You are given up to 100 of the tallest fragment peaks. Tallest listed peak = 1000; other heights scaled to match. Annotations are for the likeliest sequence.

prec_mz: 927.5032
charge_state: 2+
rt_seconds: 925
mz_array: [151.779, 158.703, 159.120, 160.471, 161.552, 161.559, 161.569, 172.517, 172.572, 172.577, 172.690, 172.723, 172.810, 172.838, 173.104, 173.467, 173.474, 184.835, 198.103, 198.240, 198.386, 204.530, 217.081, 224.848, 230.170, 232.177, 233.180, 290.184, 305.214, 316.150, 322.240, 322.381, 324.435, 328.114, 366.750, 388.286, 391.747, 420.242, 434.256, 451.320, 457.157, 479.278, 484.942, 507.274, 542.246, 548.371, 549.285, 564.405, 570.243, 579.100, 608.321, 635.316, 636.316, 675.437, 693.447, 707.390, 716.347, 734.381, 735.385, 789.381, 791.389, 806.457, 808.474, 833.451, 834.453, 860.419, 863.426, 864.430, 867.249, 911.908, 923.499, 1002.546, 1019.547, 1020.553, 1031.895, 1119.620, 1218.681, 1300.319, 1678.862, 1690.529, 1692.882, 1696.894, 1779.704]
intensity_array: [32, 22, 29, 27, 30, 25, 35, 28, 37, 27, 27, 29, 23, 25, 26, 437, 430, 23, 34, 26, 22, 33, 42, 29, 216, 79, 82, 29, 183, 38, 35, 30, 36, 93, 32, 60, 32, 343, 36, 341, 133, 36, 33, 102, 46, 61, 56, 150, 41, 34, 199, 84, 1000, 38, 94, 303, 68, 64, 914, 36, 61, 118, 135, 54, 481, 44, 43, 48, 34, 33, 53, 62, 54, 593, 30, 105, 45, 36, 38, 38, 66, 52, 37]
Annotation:
y1: 451.320
y2: 564.405
y3: 693.447
y4: 808.474
y5: 923.499
y6: 1020.553
y7: 1119.620
y8: 1218.681
b1: 420.242
b2: 507.274
b3: 636.316
b4: 735.385
b5: 834.453
y3-H2O: 675.437
y6-H2O: 1002.546
a2: 479.278
a3: 608.321
a4: 707.390
a5: 806.457
int SE: 217.081
int SEV: 316.150
int PDD: 328.114
int PDDE: 457.157
int PDDEL: 570.243
tag ion: 305.214
Proposed peptide: [+304.2054]-DSEVVPDDELK[+304.2054]
Estimated probability: 0.99
Elemental formula: C66[13C]14H132N18[15N]2O29
Calculated monoisotopic mass: 1852.9879 Da
Matched intensity: 63%
Bonds covered: 10 of 10
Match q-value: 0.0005
Protein match: Eukaryotic translation initiation factor 5B (FUN12, P39730)
Organism: Saccharomyces cerevisiae
Residues whose order the peaks leave open: none

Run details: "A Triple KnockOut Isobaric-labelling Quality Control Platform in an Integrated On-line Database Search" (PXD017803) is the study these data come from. The sample is from Saccharomyces cerevisiae. The sample was digested using trypsin. MS/MS fragmentation: HCD.